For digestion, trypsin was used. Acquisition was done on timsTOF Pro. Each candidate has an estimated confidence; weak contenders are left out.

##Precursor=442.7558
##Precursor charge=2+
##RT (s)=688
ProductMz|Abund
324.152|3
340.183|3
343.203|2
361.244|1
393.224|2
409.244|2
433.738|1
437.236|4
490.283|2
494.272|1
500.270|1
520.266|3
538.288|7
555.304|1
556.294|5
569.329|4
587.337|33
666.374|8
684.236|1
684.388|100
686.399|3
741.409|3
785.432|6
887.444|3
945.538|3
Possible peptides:
1. VTPPELTK [secure, 99%]
Mods: none
Chemical formula: C40H69N9O13
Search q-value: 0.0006
Measured neutral mass: 883.497 Da
Cleavage: one end was not made by the enzyme
Matched peaks:
int. PPE 324.152
int. PEL 340.183
y3 361.244
y7^2 393.224
int. PPEL 437.236
y4 490.283
int. PPELT 538.288
y5-H2O 569.329
y5 587.337
y6-H2O 666.374
y6 684.388
y7 785.432